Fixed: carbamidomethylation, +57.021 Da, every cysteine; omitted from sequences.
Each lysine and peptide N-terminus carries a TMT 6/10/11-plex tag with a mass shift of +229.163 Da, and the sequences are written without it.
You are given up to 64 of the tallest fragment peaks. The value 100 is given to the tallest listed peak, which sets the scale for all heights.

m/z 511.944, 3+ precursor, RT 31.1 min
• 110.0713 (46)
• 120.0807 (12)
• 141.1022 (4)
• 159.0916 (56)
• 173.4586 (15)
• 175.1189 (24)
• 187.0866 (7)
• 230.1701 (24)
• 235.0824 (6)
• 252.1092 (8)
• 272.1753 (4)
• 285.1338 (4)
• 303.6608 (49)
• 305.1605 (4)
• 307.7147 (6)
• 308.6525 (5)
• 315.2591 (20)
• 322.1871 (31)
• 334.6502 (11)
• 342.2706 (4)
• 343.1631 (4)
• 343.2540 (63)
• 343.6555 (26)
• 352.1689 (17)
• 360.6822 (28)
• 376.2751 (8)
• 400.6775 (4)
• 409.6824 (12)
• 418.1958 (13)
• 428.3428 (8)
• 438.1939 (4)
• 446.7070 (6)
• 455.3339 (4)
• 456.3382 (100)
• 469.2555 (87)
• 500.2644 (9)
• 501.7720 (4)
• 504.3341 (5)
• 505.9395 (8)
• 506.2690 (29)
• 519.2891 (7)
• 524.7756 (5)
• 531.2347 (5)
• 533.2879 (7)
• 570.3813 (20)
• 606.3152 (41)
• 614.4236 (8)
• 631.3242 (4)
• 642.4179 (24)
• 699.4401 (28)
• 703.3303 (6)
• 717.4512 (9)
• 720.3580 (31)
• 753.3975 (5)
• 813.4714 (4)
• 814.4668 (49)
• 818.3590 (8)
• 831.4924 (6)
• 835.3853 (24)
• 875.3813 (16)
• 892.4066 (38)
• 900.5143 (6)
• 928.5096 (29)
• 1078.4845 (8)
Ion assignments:
| m/z | ion |
|---|---|
| 110.0713 | Imm-H |
| 120.0807 | Imm-F |
| 159.0916 | Imm-W |
| 175.1189 | y1 |
| 230.1701 | tag ion |
| 252.1092 | internal NH |
| 285.1338 | internal HF |
| 303.6608 | y4++ |
| 305.1605 | y2-NH3 |
| 315.2591 | a1 |
| 322.1871 | y2 |
| 343.2540 | b1 |
| 352.1689 | y5-NH3++ |
| 360.6822 | y5++ |
| 409.6824 | y6-NH3++ |
| 418.1958 | y6++ |
| 428.3428 | a2 |
| 438.1939 | y7-NH3++ |
| 446.7070 | y7++ |
| 456.3382 | b2 |
| 469.2555 | y3 |
| 505.9395 | precursor-H2O+++ |
| 506.2690 | precursor-NH3+++ |
| 524.7756 | b7-NH3++ |
| 531.2347 | y8-NH3++ |
| 533.2879 | b7++ |
| 606.3152 | y4 |
| 614.4236 | a3 |
| 642.4179 | b3 |
| 699.4401 | b4 |
| 703.3303 | y5-NH3 |
| 720.3580 | y5 |
| 814.4668 | b5 |
| 818.3590 | y6-NH3 |
| 835.3853 | y6 |
| 875.3813 | y7-NH3 |
| 892.4066 | y7 |
| 900.5143 | a6 |
| 928.5096 | b6 |
| 1078.4845 | y8 |
Ranked matches: {"ILWGN(deam)NHFFR": "very high"}
Theoretical neutral mass: 1532.8091 Da | Bonds covered: 9 of 9 | Order not fixed by the main ion series: none

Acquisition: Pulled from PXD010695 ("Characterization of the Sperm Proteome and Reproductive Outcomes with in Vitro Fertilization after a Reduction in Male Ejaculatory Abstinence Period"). Origin (species): Homo sapiens. Sample conditions: material: sperm from semen; clinical group: normal. The enzyme used for digestion was trypsin. The fragmentation method was HCD, and the measurements were made on Orbitrap Fusion.